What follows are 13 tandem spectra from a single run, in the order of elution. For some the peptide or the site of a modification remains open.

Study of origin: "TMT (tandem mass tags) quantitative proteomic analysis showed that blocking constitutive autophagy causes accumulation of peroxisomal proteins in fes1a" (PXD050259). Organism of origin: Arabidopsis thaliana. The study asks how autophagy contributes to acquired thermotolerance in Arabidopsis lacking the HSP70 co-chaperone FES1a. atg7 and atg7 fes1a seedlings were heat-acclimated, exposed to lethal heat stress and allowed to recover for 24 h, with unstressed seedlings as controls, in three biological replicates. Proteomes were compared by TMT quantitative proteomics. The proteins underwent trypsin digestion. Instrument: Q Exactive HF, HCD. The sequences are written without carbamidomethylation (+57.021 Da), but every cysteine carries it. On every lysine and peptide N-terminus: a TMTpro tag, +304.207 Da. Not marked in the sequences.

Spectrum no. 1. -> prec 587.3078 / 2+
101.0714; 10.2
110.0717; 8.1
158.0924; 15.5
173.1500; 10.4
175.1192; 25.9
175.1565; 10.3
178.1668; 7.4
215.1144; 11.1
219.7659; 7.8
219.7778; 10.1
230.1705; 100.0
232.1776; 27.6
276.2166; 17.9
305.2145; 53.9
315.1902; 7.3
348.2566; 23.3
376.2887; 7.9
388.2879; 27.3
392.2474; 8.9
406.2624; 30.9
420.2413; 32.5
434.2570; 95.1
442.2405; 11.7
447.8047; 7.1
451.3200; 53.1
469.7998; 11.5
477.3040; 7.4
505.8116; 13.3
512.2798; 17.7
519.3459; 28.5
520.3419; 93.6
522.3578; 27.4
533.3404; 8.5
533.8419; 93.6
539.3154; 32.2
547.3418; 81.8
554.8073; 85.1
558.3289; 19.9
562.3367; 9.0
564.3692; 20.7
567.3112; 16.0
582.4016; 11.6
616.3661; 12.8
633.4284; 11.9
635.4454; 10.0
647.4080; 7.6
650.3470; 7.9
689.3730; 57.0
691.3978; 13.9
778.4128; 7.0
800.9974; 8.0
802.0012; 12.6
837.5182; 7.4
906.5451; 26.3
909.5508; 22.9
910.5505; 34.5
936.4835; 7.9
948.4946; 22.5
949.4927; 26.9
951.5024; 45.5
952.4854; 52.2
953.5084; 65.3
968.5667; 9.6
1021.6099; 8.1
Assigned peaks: y1 (175.1192) | b1 (420.2413) | b2 (567.3112) | y1-17 (158.0924) | y2-17 (215.1144) | y4-17 (442.2405) | y6-64 (689.3730) | b3-64 (650.3470) | a1 (392.2474) | a2 (539.3154) | prec-64^2 (554.8073) | imm(Q) (101.0714) | intact tag (305.2145)
Candidates:
#1 DFM(+15.99)QVGR at M+1 [25%]

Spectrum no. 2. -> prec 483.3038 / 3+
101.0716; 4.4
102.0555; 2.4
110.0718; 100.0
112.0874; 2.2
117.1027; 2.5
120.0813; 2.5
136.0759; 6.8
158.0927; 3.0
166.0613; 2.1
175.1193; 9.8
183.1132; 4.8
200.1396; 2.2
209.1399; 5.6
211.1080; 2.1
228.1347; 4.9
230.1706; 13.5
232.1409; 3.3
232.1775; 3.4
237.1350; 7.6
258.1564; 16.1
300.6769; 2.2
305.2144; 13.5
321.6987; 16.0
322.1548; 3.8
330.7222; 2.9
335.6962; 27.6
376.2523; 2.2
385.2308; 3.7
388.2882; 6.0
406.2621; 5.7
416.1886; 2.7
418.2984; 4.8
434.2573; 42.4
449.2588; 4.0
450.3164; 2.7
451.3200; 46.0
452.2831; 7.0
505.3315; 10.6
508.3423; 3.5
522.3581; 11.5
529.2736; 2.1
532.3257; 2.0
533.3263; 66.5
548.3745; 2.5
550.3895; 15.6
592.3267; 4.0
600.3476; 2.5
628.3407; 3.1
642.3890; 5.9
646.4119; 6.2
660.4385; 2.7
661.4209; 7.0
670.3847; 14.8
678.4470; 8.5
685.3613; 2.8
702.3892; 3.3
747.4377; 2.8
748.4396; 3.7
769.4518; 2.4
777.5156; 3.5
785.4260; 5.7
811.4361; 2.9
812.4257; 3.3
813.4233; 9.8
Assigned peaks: y1 (451.3200) | y2 (550.3895) | y3 (678.4470) | y4 (777.5156) | b1 (434.2573) | b2 (533.3263) | b3 (670.3847) | b3^2 (335.6962) | b4 (769.4518) | b4^2 (385.2308) | b5^2 (449.2588) | y3-18 (660.4385) | y3-17 (661.4209) | a1 (406.2621) | a2 (505.3315) | a3 (642.3890) | int. VQ-28 (200.1396) | int. VH-28 (209.1399) | int. VQ (228.1347) | int. VH (237.1350) | imm(Q) (101.0716) | imm(E) (102.0555) | imm(H) (110.0718) | intact tag (305.2144)
Candidates:
#1 EVHVQVK at M+1 [99%]
Molecular formula: C53[13C]14H113N13[15N]4O17
Intensity explained: 68%
Cleavages seen: 6 of 6
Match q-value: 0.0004
Residues the ladder does not order: none

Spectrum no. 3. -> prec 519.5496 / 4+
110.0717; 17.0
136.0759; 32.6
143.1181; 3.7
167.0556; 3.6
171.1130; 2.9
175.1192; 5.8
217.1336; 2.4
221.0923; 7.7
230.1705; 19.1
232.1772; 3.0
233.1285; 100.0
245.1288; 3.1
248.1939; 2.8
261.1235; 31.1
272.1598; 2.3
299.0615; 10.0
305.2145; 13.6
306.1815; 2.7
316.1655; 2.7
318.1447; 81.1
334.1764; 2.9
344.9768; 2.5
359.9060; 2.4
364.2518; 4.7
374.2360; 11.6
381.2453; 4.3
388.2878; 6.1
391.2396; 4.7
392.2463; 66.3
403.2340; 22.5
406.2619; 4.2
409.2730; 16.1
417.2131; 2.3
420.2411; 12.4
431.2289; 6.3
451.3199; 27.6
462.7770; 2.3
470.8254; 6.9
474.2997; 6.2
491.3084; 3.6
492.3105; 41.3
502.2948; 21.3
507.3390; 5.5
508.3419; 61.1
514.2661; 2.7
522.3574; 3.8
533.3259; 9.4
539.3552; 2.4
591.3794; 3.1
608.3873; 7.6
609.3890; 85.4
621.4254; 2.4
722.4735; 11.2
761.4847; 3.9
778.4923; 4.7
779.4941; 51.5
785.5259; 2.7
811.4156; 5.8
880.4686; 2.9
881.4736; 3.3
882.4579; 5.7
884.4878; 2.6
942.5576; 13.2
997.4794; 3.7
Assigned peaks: y1 (451.3199) | y3^2 (470.8254) | y4^2 (539.3552) | y4^3 (359.9060) | b1 (420.2411) | b2 (533.3259) | b4 (811.4156) | b5 (882.4579) | b6 (997.4794) | a1 (392.2463) | imm(H) (110.0717) | imm(Y) (136.0759) | intact tag (305.2145)
Candidates:
#1 DLYDADHGKK at M+1 [90%]
Molecular formula: C74[13C]21H151N17[15N]6O27
Intensity explained: 22%
Cleavages seen: 7 of 9
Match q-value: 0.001
Residues the ladder does not order: Y3-D4, G8-K9

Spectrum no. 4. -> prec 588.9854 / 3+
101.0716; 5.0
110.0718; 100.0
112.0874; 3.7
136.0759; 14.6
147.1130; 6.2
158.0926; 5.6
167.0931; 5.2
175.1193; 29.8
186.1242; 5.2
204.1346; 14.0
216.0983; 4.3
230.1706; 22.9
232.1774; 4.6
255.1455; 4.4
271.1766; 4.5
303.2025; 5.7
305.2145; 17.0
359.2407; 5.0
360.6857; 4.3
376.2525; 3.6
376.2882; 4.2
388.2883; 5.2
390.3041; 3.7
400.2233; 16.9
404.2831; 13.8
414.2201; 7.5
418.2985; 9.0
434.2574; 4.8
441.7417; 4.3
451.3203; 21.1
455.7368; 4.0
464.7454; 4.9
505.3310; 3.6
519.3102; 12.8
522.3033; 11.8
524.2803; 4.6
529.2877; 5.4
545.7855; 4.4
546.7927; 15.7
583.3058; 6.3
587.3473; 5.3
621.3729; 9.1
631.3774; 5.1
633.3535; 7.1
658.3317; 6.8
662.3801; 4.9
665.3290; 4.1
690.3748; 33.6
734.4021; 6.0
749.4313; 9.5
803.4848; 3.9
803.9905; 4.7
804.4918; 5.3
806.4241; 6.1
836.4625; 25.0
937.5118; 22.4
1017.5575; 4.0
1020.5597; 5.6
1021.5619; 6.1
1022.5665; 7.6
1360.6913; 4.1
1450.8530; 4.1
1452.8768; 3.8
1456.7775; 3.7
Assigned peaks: y1 (175.1193) | y3 (359.2407) | y4 (522.3033) | y5 (621.3729) | y6 (749.4313) | y7 (836.4625) | y8 (937.5118) | b1 (404.2831) | b2 (519.3102) | b4 (633.3535) | b5 (690.3748) | b6^2 (414.2201) | b7^2 (464.7454) | y1-17 (158.0926) | y2-17 (271.1766) | b7-18^2 (455.7368) | a1 (376.2882) | a5 (662.3801) | int. SQ (216.0983) | imm(Q) (101.0716) | imm(H) (110.0718) | imm(R-17) (112.0874) | imm(Y) (136.0759) | intact tag (305.2145)
Candidates:
#1 VN(+0.98)GGGHTSQVYAIR at M+1 [90%]
Molecular formula: C70[13C]7H123N21[15N]2O24
Intensity explained: 57%
Cleavages seen: 11 of 13
Residues the ladder does not order: A12-I13

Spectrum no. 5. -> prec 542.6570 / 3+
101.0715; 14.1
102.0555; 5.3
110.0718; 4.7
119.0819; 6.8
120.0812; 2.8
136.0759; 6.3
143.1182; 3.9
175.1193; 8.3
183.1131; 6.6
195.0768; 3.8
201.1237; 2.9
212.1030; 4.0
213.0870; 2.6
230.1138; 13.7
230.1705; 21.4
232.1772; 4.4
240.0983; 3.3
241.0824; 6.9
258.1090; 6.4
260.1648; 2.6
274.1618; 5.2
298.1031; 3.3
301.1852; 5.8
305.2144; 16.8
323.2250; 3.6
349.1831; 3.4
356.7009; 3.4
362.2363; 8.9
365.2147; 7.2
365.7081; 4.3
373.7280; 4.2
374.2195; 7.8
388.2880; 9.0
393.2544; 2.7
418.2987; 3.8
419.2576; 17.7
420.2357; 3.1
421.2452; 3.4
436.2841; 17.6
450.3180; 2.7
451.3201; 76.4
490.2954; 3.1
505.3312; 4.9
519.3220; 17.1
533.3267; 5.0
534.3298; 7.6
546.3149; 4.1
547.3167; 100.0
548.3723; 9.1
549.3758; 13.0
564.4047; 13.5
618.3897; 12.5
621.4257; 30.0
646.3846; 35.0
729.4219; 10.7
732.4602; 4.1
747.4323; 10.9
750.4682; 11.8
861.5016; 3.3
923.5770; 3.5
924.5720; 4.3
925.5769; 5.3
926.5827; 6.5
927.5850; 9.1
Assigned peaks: y1 (451.3201) | y2 (564.4047) | y3 (621.4257) | y4 (750.4682) | y6^2 (490.2954) | b1 (362.2363) | b2 (419.2576) | b3 (547.3167) | b4 (646.3846) | b5 (747.4323) | y4-18 (732.4602) | y5-17 (861.5016) | b5-18 (729.4219) | a3 (519.3220) | a4 (618.3897) | int. VT-18 (183.1131) | int. VT (201.1237) | int. TQ-18 (212.1030) | int. TQ (230.1138) | int. QE-18 (240.0983) | int. QE (258.1090) | imm(Q) (101.0715) | imm(E) (102.0555) | intact tag (305.2144)
Candidates:
#1 GGQVTQEGLK at M+1 [99%]
Molecular formula: C58[13C]14H123N15[15N]4O22
Intensity explained: 64%
Cleavages seen: 9 of 9
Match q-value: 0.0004
Residues the ladder does not order: none

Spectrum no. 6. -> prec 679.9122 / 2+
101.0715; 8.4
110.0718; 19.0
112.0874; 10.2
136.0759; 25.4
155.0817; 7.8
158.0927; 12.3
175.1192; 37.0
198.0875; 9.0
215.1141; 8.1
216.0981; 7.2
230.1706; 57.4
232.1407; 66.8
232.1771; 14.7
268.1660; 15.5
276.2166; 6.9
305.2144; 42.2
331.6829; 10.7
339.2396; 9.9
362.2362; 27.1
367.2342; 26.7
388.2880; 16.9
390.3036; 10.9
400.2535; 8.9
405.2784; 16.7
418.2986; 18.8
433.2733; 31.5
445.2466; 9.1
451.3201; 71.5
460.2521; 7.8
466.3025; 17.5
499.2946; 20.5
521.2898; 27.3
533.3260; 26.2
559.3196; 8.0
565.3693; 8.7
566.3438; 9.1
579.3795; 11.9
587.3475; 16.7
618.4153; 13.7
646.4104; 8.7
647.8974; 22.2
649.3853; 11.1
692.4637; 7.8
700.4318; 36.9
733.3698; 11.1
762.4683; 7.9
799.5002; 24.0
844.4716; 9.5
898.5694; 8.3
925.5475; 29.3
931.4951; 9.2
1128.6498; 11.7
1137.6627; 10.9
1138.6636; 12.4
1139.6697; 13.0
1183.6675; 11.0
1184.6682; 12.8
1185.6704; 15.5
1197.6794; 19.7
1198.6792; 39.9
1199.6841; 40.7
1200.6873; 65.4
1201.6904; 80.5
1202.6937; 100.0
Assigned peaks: y1 (175.1192) | y2 (232.1407) | y4 (460.2521) | y5 (559.3196) | y9 (925.5475) | b1 (362.2362) | b2 (433.2733) | b4 (587.3475) | b5 (700.4318) | b6 (799.5002) | b7 (898.5694) | y1-17 (158.0927) | y2-17 (215.1141) | a2 (405.2784) | int. PGL (268.1660) | int. PGLV (367.2342) | int. PGLVV (466.3025) | int. PGLVVV (565.3693) | imm(R-17) (112.0874) | intact tag (305.2144)
Candidates:
#1 GAPGLVVVEGR at M+1 [99%]
Molecular formula: C54[13C]7H105N15[15N]2O17
Intensity explained: 32%
Cleavages seen: 8 of 10
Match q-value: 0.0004
Residues the ladder does not order: P3-G4, V8-E9

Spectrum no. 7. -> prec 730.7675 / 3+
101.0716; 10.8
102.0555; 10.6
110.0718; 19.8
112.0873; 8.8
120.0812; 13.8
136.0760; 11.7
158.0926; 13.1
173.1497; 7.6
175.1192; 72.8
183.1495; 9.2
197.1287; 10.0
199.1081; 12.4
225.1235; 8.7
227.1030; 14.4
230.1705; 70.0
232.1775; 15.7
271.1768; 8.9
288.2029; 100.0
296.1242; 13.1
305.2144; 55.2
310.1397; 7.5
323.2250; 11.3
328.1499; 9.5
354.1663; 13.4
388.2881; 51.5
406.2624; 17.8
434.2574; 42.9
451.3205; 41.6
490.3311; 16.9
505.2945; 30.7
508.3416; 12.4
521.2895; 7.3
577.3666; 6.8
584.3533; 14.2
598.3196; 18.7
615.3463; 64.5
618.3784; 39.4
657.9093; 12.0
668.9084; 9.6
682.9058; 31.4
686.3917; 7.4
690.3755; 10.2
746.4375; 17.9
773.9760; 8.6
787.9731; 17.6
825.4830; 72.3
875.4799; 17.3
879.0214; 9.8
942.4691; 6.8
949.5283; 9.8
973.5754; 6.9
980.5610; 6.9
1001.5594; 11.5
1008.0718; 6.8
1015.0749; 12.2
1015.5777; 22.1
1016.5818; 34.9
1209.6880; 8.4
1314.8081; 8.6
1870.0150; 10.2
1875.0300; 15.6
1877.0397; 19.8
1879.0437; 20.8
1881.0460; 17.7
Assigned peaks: y1 (175.1192) | y2 (288.2029) | y5 (615.3463) | y7 (825.4830) | y9 (1314.8081) | y9^2 (657.9093) | b1 (434.2574) | b2 (505.2945) | b3 (618.3784) | b4 (746.4375) | b5 (875.4799) | b7^2 (682.9058) | b9^2 (787.9731) | y1-17 (158.0926) | y2-17 (271.1768) | y5-17 (598.3196) | a1 (406.2624) | int. PT (199.1081) | int. PTE-18 (310.1397) | int. PTE (328.1499) | int. GK (490.3311) | imm(Q) (101.0716) | imm(E) (102.0555) | imm(R-17) (112.0873) | intact tag (305.2144)
Candidates:
#1 EALQEGKPIPTELR at M+1 [99%]
Molecular formula: C85[13C]14H167N21[15N]4O29
Intensity explained: 54%
Cleavages seen: 9 of 13
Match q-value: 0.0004
Residues the ladder does not order: G6-K7, P8-I9, P10-E12

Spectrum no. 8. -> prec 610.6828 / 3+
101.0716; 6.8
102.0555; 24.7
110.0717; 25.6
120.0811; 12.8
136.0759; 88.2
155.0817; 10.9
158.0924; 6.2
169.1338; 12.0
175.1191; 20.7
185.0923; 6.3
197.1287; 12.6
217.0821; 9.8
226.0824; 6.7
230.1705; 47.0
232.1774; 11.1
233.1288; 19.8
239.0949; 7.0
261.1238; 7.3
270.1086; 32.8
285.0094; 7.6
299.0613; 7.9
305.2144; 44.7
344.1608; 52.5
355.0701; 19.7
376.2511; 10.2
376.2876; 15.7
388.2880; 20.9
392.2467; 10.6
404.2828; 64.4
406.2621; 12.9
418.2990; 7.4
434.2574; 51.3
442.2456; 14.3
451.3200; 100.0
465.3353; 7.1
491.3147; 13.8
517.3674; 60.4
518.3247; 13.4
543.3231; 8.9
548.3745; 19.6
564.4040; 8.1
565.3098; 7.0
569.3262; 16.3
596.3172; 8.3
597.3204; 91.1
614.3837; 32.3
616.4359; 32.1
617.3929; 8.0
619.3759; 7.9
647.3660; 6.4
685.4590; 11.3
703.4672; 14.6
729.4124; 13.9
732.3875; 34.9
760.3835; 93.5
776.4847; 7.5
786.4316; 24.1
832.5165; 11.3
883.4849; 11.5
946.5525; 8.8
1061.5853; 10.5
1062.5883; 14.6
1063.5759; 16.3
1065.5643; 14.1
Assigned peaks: y1 (451.3200) | y2 (614.3837) | y3 (729.4124) | y4 (786.4316) | y5 (883.4849) | y5^2 (442.2456) | b1 (404.2828) | b2 (517.3674) | b3 (616.4359) | b4 (703.4672) | b5 (832.5165) | b6 (946.5525) | b4-18 (685.4590) | a1 (376.2876) | int. PGD (270.1086) | imm(E) (102.0555) | imm(Y) (136.0759) | intact tag (305.2144)
Candidates:
#1 VIVSENPGDYK at M+1 [99%]
Molecular formula: C70[13C]14H135N15[15N]4O25
Intensity explained: 42%
Cleavages seen: 10 of 10
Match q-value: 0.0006
Residues the ladder does not order: none

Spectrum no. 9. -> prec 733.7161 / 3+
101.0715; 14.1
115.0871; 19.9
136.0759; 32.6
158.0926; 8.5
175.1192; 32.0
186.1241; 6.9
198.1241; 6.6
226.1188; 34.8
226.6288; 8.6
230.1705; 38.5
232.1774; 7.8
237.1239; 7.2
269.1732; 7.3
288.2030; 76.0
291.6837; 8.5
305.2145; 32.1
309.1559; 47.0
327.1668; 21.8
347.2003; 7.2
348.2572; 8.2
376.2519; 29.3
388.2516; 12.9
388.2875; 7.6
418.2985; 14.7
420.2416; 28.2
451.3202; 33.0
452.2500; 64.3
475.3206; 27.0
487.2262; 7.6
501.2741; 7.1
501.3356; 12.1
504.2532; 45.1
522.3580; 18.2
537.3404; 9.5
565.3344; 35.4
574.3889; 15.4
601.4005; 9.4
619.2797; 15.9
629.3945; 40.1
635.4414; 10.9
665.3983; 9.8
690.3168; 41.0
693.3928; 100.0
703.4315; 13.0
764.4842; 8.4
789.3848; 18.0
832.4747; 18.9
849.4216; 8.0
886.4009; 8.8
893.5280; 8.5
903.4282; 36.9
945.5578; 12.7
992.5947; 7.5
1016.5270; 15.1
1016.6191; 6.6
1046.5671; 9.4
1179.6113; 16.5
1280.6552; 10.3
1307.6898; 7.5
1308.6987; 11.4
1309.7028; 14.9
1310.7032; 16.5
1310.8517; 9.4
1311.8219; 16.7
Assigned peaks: y1 (175.1192) | y5 (504.2532) | y6 (619.2797) | y7 (690.3168) | y8 (789.3848) | y9 (903.4282) | b1 (452.2500) | b2 (565.3344) | b3 (693.3928) | y1-17 (158.0926) | y5-17 (487.2262) | y9-17 (886.4009) | b2-64 (501.3356) | b3-64 (629.3945) | a2 (537.3404) | a3 (665.3983) | int. PQT-18 (309.1559) | int. PQT (327.1668) | imm(Q) (101.0715) | imm(Y) (136.0759) | intact tag (305.2145)
Candidates:
#1 M(+15.99)IQPQTYLNVADNSGAR at M+1 [99%]
Molecular formula: C87[13C]7H153N25[15N]2O31S
Intensity explained: 49%
Cleavages seen: 9 of 16
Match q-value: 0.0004
Protein: Large ribosomal subunit protein uL14c (rpl14, P56792)
Location: 1-17
Residues the ladder does not order: P4-L8, N13-A16

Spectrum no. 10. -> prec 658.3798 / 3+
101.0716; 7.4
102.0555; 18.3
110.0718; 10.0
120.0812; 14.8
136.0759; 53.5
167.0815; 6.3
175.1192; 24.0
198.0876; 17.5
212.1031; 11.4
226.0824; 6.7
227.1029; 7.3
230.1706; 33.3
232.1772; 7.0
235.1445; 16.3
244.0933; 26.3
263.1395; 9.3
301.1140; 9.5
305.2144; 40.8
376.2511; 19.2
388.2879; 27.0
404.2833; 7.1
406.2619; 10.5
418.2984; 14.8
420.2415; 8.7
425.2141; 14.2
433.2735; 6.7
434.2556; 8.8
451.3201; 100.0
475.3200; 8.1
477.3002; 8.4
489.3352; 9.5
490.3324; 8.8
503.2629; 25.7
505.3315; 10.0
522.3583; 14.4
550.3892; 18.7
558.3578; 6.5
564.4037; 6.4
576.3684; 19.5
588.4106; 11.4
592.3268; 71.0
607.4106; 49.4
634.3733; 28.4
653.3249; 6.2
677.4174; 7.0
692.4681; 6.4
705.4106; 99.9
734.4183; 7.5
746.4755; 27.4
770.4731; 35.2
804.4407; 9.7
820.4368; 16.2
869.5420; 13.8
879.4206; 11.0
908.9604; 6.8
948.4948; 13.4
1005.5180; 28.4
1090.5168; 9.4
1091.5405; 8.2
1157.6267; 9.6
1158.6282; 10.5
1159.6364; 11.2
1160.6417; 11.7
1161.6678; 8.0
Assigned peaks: y1 (451.3201) | y2 (550.3892) | y3 (607.4106) | y4 (770.4731) | y5 (869.5420) | b1 (376.2511) | b2 (477.3002) | b3 (592.3268) | b4 (705.4106) | b5 (820.4368) | b6 (948.4948) | b7 (1005.5180) | a4 (677.4174) | int. VY-28 (235.1445) | int. N(+0.98)Q (244.0933) | int. VY (263.1395) | int. N(+0.98)QG (301.1140) | imm(Q) (101.0716) | imm(Y) (136.0759) | intact tag (305.2144)
Candidates:
#1 ATDLN(+0.98)QGVVYGVK [99%]
Molecular formula: C76[13C]14H147N17[15N]4O27
Intensity explained: 54%
Cleavages seen: 12 of 12
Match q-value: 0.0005
Residues the ladder does not order: none

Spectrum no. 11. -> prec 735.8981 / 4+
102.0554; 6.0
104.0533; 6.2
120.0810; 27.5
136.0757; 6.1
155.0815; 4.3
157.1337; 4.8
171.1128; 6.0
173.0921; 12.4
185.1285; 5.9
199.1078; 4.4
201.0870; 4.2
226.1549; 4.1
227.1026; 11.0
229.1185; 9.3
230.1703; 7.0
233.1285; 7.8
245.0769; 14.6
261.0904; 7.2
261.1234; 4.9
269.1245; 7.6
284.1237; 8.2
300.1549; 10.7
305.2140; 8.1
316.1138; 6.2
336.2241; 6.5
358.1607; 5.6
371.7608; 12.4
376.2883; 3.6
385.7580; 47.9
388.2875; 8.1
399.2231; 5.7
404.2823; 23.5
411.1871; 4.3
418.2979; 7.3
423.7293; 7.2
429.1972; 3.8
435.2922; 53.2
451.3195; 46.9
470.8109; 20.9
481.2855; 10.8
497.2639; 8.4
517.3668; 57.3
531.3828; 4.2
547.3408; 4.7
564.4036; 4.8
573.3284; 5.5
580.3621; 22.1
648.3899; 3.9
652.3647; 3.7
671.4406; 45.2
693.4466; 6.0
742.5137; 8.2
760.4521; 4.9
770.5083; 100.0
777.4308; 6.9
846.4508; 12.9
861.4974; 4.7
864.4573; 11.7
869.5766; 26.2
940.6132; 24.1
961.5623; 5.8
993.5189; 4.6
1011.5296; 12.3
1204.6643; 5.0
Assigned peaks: y1 (451.3195) | y2 (580.3621) | y3 (693.4466) | y6 (961.5623) | y6^2 (481.2855) | y8^2 (573.3284) | b2 (547.3408) | b3 (648.3899) | b4 (777.4308) | b5 (864.4573) | b6 (1011.5296) | b5-18 (846.4508) | b6-18 (993.5189) | int. PGN (269.1245) | int. PEPS (411.1871) | imm(E) (102.0554) | imm(M) (104.0533) | imm(F) (120.0810) | intact tag (305.2140)
Candidates:
#1 ELTESFMEALIPEPSPGNIEK at M+1 [99%]
Molecular formula: C119[13C]14H213N25[15N]4O42S
Intensity explained: 25%
Cleavages seen: 10 of 20
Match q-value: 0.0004
Residues the ladder does not order: E1-L2, M7-E13, P14-S15, P16-N18

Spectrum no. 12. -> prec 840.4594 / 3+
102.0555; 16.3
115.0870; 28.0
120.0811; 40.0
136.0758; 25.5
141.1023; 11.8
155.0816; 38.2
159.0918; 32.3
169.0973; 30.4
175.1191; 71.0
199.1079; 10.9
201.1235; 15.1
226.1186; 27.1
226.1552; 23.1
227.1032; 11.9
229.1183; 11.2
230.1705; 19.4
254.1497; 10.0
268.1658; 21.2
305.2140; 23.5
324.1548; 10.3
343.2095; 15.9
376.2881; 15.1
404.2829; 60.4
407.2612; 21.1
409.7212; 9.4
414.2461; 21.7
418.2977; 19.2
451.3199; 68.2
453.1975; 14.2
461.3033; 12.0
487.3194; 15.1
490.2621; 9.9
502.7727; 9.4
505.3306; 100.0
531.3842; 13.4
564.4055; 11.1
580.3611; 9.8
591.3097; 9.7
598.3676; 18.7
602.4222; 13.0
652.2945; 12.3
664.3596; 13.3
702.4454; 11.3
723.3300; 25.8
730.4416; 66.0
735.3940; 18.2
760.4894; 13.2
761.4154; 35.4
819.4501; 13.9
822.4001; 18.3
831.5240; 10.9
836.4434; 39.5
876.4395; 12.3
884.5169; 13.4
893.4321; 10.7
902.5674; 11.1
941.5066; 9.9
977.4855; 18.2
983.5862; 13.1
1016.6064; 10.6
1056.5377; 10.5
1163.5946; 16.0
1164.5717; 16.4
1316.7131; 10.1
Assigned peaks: y1 (175.1191) | y3 (343.2095) | y4 (414.2461) | y6 (598.3676) | y9 (941.5066) | y10 (1056.5377) | b4 (664.3596) | b5 (735.3940) | b6 (836.4434) | imm(F) (120.0811) | intact tag (305.2140)
Candidates:
#1 SASNATPAVVFIDDLDAIAPAR at M+1 [90%]
Molecular formula: C105[13C]7H181N27[15N]2O36
Intensity explained: 21%
Cleavages seen: 9 of 21
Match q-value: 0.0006
Residues the ladder does not order: S1-N4, P7-I12, D14-D16, A17-I18, P20-A21

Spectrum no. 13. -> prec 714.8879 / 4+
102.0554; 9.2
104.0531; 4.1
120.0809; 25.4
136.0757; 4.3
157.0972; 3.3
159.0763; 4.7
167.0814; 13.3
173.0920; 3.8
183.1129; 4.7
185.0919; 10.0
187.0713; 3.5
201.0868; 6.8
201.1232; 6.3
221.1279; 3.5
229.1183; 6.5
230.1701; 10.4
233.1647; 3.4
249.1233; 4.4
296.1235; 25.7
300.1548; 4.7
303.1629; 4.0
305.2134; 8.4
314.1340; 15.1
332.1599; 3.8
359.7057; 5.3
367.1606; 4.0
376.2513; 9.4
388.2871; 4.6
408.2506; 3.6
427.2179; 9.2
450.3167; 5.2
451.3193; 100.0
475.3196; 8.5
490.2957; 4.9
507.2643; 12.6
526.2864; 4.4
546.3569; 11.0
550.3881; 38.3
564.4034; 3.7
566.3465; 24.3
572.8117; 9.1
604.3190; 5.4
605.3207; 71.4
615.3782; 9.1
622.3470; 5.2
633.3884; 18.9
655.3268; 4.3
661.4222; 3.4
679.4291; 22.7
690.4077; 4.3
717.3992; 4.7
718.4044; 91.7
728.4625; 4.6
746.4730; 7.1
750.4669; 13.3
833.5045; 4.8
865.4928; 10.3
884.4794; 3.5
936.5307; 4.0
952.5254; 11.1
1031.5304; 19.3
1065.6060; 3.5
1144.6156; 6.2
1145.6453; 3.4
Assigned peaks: y1 (451.3193) | y2 (566.3465) | y3 (679.4291) | y4 (750.4669) | y5 (865.4928) | y6 (936.5307) | b1 (376.2513) | b2 (475.3196) | b3 (546.3569) | b4 (633.3884) | b5 (746.4730) | b6 (833.5045) | y3-18 (661.4222) | b4-18 (615.3782) | b5-18 (728.4625) | int. IAD (300.1548) | imm(M) (104.0531) | intact tag (305.2134)
Candidates:
#1 AVASISAGNDDLIGSMIADAIDK at M+1 [80%]
#2 AVASISAGN(+0.98)DDLIGSMIADAIDK [15%]